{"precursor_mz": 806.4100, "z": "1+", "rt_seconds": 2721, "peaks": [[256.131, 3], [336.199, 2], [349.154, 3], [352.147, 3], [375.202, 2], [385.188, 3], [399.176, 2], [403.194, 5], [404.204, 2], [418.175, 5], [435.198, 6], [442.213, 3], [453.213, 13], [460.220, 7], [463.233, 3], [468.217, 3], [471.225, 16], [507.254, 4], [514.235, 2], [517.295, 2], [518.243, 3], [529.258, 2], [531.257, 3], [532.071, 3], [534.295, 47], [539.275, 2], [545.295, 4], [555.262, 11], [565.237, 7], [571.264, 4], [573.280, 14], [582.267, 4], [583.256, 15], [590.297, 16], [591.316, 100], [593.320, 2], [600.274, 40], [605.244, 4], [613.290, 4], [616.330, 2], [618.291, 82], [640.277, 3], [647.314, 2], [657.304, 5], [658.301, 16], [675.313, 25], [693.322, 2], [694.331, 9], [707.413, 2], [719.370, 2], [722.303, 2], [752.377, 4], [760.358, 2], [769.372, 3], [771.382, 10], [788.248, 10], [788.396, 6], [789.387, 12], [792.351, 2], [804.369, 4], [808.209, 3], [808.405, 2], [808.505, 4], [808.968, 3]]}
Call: SQGPTFGI
Certainty: firm
PTMs: none
Elemental formula: C36H55N9O12
Share of listed intensity explained: 57%
Bonds covered: 6 of 7
Protein match: C-1-tetrahydrofolate synthase, cytoplasmic (MTHFD1, P11586)
Protein positions: 413-420
Organism: Homo sapiens
Precursor neutral mass: 805.403 Da
Order not shown by the fragments: P4-T5
Explained peaks:
256.131 → GPT internal
403.194 → GPTF internal
404.204 → GPTF internal M+1
453.213 → b5-H2O
471.225 → b5
534.295 → y5
590.297 → a6
591.316 → y6
618.291 → b6
647.314 → a7
657.304 → b7-H2O
675.313 → b7
719.370 → y7
788.396 → p-H2O
789.387 → p-NH3

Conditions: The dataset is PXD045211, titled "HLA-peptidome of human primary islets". The analysed material came from Homo sapiens. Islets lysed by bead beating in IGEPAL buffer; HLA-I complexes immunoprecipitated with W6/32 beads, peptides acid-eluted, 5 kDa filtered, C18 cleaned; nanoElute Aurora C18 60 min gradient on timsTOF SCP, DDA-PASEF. Conditions of this sample: material: pancreatic islets; clinical group: non-diabetic donor; treatment: none (untreated); extract: HLA class I-bound peptides (W6/32 immunoprecipitation). No digest: the peptides were measured without adding a protease. The instrument used was timsTOF SCP.